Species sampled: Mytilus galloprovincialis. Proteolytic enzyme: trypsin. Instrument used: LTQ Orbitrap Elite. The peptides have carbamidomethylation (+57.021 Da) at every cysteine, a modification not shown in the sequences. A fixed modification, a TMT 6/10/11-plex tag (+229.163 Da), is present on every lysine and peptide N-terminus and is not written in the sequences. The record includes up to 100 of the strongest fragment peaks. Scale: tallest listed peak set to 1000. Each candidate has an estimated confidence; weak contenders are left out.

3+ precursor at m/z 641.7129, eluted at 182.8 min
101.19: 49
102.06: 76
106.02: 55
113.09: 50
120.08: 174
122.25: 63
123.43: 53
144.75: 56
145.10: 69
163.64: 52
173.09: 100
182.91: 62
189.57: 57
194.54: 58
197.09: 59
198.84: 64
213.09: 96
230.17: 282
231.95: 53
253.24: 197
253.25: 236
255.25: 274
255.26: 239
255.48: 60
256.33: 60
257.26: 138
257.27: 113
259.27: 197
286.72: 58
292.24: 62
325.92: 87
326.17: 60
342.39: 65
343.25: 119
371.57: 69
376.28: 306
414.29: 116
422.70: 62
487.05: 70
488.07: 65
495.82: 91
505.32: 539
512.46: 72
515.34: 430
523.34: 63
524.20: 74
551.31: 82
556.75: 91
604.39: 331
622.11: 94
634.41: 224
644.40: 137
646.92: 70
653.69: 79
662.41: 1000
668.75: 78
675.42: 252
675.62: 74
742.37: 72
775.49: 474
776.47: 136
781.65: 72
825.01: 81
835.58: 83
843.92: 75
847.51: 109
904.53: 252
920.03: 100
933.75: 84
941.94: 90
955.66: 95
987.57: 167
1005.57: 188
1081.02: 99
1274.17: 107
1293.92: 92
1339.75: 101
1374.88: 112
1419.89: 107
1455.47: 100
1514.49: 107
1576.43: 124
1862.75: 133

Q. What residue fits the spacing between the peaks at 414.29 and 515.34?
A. The gap amounts to 101.05; the matching residue is threonine (T) at residue mass 101.05.

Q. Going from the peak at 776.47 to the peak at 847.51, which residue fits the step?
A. The distance between the peaks is 71.04, which fits the residue mass of alanine (A), 71.04.

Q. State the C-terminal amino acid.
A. Lysine (K)

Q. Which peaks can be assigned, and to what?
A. {"102.06": "immonium E", "120.08": "immonium F", "145.10": "int(AT-CO)", "173.09": "int(AT)", "230.17": "tag ion", "343.25": "b(1)", "376.28": "y(1)", "414.29": "b(2)", "505.32": "y(2)", "515.34": "b(3)", "604.39": "y(3)", "634.41": "a(4)", "644.40": "b(4)-H2O", "662.41": "b(4)", "675.42": "y(4)", "775.49": "b(5)", "776.47": "y(5)", "847.51": "y(6)", "904.53": "b(6)", "987.57": "b(7)-H2O", "1005.57": "b(7)"}

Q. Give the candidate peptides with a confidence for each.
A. LATFIETAATAVEK
Probability: 99%

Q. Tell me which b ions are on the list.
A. b1, b2, b3, b4, b5, b6 and b7.

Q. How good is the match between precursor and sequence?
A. The theoretical value, m/z 641.7116, yields a relative error of +2.0 ppm.

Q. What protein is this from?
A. 4a-hydroxytetrahydrobiopterin dehydratase (MGAL_10B048599, A0A8B6FVC2), residues 634 to 647.